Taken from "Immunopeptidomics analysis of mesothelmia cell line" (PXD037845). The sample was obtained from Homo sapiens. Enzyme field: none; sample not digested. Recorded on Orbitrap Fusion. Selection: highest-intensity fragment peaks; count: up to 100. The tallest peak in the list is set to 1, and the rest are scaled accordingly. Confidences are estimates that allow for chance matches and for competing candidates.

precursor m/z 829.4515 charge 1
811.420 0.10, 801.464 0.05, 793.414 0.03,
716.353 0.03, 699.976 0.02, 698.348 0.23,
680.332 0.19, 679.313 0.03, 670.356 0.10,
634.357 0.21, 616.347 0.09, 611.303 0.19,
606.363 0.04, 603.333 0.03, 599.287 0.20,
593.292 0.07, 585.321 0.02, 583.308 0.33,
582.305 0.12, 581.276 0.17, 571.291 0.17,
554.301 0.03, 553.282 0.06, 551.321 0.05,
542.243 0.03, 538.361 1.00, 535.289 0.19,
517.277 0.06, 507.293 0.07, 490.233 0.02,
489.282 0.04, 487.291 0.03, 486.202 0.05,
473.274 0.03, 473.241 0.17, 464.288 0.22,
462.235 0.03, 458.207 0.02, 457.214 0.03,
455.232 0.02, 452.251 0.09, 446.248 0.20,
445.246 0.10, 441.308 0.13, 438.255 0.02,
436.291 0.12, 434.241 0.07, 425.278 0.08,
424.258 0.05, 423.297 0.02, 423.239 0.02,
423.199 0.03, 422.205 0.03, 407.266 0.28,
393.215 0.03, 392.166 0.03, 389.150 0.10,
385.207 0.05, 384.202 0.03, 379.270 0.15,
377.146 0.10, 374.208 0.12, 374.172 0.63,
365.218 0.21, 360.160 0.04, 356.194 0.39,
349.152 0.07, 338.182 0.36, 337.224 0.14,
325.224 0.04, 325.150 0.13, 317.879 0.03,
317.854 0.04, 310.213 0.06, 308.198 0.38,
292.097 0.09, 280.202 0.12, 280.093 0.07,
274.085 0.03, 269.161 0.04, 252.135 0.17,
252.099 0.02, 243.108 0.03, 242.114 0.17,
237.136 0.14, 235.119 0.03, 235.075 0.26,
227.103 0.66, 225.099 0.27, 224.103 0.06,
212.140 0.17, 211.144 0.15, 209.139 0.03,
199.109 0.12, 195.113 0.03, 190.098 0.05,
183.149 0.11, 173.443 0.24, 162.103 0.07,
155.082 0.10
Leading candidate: M[+15.9949]SGPPLVL, firm, 99%
Theoretical neutral mass: 828.4415 Da | Mass error: +3.3 ppm | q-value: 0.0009
Peaks accounted for:
235.075,b2
292.097,b3
325.150,b4-CH4SO
389.150,b4
422.205,b5-CH4SO
423.297,y4-H2O
441.308,y4
458.207,a5
486.202,b5
535.289,b6-CH4SO
538.361,y5
571.291,a6
581.276,b6-H2O
599.287,b6
634.357,b7-CH4SO
670.356,a7
698.348,b7